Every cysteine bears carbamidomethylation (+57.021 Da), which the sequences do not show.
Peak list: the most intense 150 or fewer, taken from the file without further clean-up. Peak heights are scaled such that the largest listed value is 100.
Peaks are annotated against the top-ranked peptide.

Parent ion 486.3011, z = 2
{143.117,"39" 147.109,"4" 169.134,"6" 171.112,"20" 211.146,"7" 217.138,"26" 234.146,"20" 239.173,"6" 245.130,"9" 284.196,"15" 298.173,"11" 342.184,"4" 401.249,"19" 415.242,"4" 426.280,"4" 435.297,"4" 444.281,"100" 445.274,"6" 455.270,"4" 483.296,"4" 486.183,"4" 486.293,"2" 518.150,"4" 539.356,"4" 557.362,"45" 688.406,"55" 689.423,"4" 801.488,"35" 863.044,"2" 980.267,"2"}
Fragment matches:
ion	m/z
y2+ +SK	234.146
y4+ +PI	444.281
y5+ +I	557.362
y6+ +M	688.406
y7+ +L	801.488
y7++	401.249
b2+ +GL	171.112
b3+ +L	284.196
b4+ +M	415.242
y5-H2O+	539.356
a2+	143.117
int IP	211.146
int LM-CO	217.138
int LM	245.130
int MIP	342.184
int LMIP	455.270
Sequence: GLLMIPISK 0.99
Elemental formula: C45H82N10O11S
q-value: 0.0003
Measured neutral mass: 970.588 Da
Residues the ladder does not order: G1-L2, P6-I7, S8-K9

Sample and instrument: Derived from Cicer arietinum. Sample details: material: seed; extract: TiO2 phosphopeptide enrichment. Digest: trypsin. Acquisition was done on TripleTOF 6600.